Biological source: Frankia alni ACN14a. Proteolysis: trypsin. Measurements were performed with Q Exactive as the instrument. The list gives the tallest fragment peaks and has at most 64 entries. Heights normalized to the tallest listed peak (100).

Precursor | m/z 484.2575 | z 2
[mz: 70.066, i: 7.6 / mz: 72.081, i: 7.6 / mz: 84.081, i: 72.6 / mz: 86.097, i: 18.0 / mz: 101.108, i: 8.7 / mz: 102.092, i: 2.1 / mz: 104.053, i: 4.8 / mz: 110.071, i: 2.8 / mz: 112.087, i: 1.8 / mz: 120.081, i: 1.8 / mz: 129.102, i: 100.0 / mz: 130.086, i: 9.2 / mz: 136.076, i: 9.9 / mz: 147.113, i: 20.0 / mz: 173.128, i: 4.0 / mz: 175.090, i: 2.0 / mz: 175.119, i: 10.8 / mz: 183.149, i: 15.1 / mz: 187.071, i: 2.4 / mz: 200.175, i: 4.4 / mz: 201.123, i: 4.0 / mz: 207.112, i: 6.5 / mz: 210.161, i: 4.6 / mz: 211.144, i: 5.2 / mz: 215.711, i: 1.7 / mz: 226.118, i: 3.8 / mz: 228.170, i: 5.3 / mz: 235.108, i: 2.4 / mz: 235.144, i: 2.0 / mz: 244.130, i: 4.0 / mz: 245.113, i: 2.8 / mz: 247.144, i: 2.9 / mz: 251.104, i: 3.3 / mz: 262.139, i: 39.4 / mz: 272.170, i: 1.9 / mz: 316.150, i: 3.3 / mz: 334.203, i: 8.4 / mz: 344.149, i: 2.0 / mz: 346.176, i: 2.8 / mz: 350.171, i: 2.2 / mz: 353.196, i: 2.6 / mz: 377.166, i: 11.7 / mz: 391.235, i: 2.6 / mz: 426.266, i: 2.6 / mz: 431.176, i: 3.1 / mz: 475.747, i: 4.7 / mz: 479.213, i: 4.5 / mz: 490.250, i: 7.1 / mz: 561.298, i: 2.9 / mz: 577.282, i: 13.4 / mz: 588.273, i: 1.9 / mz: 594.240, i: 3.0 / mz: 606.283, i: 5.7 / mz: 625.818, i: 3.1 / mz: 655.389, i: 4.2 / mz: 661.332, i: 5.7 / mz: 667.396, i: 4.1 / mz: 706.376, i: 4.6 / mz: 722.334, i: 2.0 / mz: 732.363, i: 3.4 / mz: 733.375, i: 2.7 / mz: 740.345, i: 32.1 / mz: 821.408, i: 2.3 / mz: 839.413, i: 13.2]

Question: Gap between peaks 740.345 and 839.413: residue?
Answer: The separation is 99.068, consistent with valine (V) at residue mass 99.068.

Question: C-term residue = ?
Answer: Lysine, i.e. K.

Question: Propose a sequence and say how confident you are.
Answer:
1. KVYSLDDK | firm, 99%

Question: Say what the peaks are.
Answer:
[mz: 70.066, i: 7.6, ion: unassigned / mz: 72.081, i: 7.6, ion: imm V / mz: 84.081, i: 72.6, ion: imm K-NH3 / mz: 86.097, i: 18.0, ion: imm L/I / mz: 101.108, i: 8.7, ion: a1 / mz: 102.092, i: 2.1, ion: unassigned / mz: 104.053, i: 4.8, ion: unassigned / mz: 110.071, i: 2.8, ion: unassigned / mz: 112.087, i: 1.8, ion: unassigned / mz: 120.081, i: 1.8, ion: unassigned / mz: 129.102, i: 100.0, ion: y1-H2O / mz: 130.086, i: 9.2, ion: y1-NH3 / mz: 136.076, i: 9.9, ion: imm Y / mz: 147.113, i: 20.0, ion: y1 / mz: 173.128, i: 4.0, ion: int SL-CO / mz: 175.090, i: 2.0, ion: unassigned / mz: 175.119, i: 10.8, ion: unassigned / mz: 183.149, i: 15.1, ion: unassigned / mz: 187.071, i: 2.4, ion: unassigned / mz: 200.175, i: 4.4, ion: a2 / mz: 201.123, i: 4.0, ion: int SL / mz: 207.112, i: 6.5, ion: unassigned / mz: 210.161, i: 4.6, ion: b2-H2O / mz: 211.144, i: 5.2, ion: b2-NH3 / mz: 215.711, i: 1.7, ion: unassigned / mz: 226.118, i: 3.8, ion: unassigned / mz: 228.170, i: 5.3, ion: b2 / mz: 235.108, i: 2.4, ion: unassigned / mz: 235.144, i: 2.0, ion: unassigned / mz: 244.130, i: 4.0, ion: y2-H2O / mz: 245.113, i: 2.8, ion: y2-NH3 / mz: 247.144, i: 2.9, ion: unassigned / mz: 251.104, i: 3.3, ion: int YS / mz: 262.139, i: 39.4, ion: y2 / mz: 272.170, i: 1.9, ion: unassigned / mz: 316.150, i: 3.3, ion: int SLD / mz: 334.203, i: 8.4, ion: unassigned / mz: 344.149, i: 2.0, ion: unassigned / mz: 346.176, i: 2.8, ion: unassigned / mz: 350.171, i: 2.2, ion: int VYS / mz: 353.196, i: 2.6, ion: unassigned / mz: 377.166, i: 11.7, ion: y3 / mz: 391.235, i: 2.6, ion: b3 / mz: 426.266, i: 2.6, ion: unassigned / mz: 431.176, i: 3.1, ion: int SLDD / mz: 475.747, i: 4.7, ion: precursor-NH3(2+) / mz: 479.213, i: 4.5, ion: int YSLD / mz: 490.250, i: 7.1, ion: y4 / mz: 561.298, i: 2.9, ion: unassigned / mz: 577.282, i: 13.4, ion: y5 / mz: 588.273, i: 1.9, ion: unassigned / mz: 594.240, i: 3.0, ion: unassigned / mz: 606.283, i: 5.7, ion: unassigned / mz: 625.818, i: 3.1, ion: unassigned / mz: 655.389, i: 4.2, ion: unassigned / mz: 661.332, i: 5.7, ion: unassigned / mz: 667.396, i: 4.1, ion: unassigned / mz: 706.376, i: 4.6, ion: b6 / mz: 722.334, i: 2.0, ion: y6-H2O / mz: 732.363, i: 3.4, ion: unassigned / mz: 733.375, i: 2.7, ion: unassigned / mz: 740.345, i: 32.1, ion: y6 / mz: 821.408, i: 2.3, ion: b7 / mz: 839.413, i: 13.2, ion: y7]

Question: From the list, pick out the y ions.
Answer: y1, y2, y3, y4, y5, y6 and y7.

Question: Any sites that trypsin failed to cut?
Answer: Missed after K1; count 1.